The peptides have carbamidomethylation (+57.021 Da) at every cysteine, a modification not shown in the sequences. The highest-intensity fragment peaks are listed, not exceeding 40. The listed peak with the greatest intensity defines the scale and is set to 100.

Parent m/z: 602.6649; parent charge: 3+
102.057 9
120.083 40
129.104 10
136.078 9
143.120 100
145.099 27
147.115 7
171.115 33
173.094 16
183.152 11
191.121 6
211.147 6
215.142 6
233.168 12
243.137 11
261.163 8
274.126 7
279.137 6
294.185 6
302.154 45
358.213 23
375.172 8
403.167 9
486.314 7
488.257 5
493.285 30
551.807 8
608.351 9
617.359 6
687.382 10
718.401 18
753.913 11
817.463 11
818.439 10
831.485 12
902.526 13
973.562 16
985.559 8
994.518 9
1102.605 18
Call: GLEGSFIEAALTMKPNK, probability 99%
Modifications: none | Formula: C80H132N20O25S | Theoretical neutral mass: 1804.9393 Da | Cleavages seen: 11 of 16 | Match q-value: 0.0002 | From protein: 23S rRNA (Uracil(1939)-C(5))-methyltransferase RlmD (rlmD, A0AAW9JQC8) | Neutral mass: 1804.973 Da | Order not shown by the fragments: G1-L2, G4-F6, T12-M13, P15-N16
Fragment assignments: 102.06 E immonium, 120.08 F immonium, 129.10 y1-H2O, 143.12 a2, 147.12 y1, 171.12 b2, 215.14 int LT, 233.17 int FI-CO, 243.14 int LE, 261.16 int FI, 358.21 y3, 486.31 y4, 551.81 y10++, 608.35 y11++, 718.40 y6, 753.91 y14++, 818.44 y15++, 831.49 y7, 902.53 y8, 973.56 y9, 1102.61 y10

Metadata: Recorded for this sample: material: bacterial cells; medium: meat simulation medium; time: exponential growth phase. Enzymatic digestion was performed using trypsin. Instrument: Q Exactive HF-X; fragmentation: HCD.